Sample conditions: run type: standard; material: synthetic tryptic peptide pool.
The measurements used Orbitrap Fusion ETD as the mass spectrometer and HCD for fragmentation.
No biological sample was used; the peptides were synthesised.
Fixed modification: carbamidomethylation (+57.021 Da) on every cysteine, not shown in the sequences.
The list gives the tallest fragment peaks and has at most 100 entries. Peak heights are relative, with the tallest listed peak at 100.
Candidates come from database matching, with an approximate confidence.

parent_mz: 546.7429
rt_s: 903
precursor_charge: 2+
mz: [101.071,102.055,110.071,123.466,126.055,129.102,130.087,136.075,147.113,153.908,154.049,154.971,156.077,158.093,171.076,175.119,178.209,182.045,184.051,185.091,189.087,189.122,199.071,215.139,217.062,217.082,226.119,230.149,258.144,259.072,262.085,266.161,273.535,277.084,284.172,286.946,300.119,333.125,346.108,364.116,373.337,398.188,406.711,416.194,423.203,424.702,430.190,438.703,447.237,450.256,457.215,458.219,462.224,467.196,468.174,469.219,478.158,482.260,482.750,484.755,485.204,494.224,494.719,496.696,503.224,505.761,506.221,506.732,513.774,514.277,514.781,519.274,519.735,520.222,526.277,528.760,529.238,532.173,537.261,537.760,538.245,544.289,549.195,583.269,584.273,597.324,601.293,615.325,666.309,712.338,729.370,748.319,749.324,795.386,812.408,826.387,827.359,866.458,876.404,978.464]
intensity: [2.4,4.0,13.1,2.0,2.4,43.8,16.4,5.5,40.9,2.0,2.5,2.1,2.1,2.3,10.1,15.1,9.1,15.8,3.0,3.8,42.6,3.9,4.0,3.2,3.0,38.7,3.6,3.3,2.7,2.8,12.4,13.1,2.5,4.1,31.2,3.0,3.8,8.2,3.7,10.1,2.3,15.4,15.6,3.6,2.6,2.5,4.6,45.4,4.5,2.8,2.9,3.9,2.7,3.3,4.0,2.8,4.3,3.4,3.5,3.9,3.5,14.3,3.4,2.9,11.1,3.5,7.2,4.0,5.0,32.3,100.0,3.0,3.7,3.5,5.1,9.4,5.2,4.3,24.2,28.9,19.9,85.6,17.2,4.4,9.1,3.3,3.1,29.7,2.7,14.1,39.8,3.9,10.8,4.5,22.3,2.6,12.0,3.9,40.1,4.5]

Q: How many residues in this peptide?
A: It contains 9 residues.

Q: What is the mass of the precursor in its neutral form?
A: By the relation M = (m/z − 1.00728) × 2, M is 1091.471 Da.

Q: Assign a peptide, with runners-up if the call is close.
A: SEM[+15.9949]NAPYHK
Certainty: secure, 99%

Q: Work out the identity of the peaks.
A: immonium E at 102.055 | immonium H at 110.071 | y1-H2O at 129.102 | y1-NH3 at 130.087 | immonium Y at 136.075 | y1 at 147.113 | a2 at 189.087 | b2-H2O at 199.071 | b2 at 217.082 | int. EM[+15.9949]-H2O at 259.072 | int. M[+15.9949]N at 262.085 | y2-H2O at 266.161 | int. EM[+15.9949] at 277.084 | y2 at 284.172 | b3-CH4SO at 300.119 | int. M[+15.9949]NA at 333.125 | b3-H2O at 346.108 | b3 at 364.116 | int. PYH at 398.188 | y7-CH4SO++ at 406.711 | y7-NH3++ at 430.190 | y7++ at 438.703 | y3 at 447.237 | int. APYH at 469.219 | b4 at 478.158 | b5-CH4SO at 485.204 | y8-H2O++ at 494.224 | y8-NH3++ at 494.719 | y8++ at 503.224 | y4-H2O at 526.277 | b5-NH3 at 532.173 | y4 at 544.289 | b5 at 549.195 | y5 at 615.325 | y6-NH3 at 712.338 | y6 at 729.370 | y7-CH4SO at 812.408 | y7 at 876.404

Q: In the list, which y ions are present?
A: y1, y2, y3, y4, y5, y6, y7 and y8.

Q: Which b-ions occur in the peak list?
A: b2, b3, b4 and b5.